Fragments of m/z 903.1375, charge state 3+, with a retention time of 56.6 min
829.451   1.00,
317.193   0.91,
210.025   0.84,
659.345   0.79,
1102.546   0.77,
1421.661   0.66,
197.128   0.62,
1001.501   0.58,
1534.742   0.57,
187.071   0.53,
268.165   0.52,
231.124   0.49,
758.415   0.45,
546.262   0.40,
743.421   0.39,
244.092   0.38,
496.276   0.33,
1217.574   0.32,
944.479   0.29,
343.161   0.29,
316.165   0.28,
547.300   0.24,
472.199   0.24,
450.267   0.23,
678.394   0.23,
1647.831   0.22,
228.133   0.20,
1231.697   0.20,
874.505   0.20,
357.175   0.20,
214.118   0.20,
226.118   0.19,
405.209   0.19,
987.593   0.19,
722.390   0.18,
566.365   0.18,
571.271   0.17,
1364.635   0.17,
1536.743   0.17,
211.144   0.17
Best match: EGLPVALDKHILGFDTGDAVLNDAAR (prob. 0.99)
Mods: none
Molecular formula: C119H191N33O39
Calculated monoisotopic mass: 2706.3977 Da
Precursor error: -2.6 ppm
Matched intensity: 67%
Organism: Xenopus laevis
Stretches of unproven order: E1-G2, L3-V5, A6-H10, N22-D23, A24-R26
Ion assignments: b(2) = 187.07, internal-PV = 197.13, internal-LP = 211.14, internal-LN = 228.13, internal-GDA = 244.09, internal-GLP = 268.17, y(3) = 317.19, internal-LND = 343.16, b(5) = 496.28, y(5) = 546.26, y(6) = 659.35, y(7) = 758.42, y(8) = 829.45, y(9) = 944.48, y(10) = 1001.50, y(11) = 1102.55, y(12) = 1217.57, y(13) = 1364.64, y(14) = 1421.66, y(15) = 1534.74, y(16) = 1647.83

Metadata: Sample source (organism): Xenopus laevis. Experimental condition: material: oocyte lysate, cross-linked, size-exclusion void-volume fractions; time: stage II oocyte. Digestion protease: trypsin. Acquisition instrument: Q Exactive.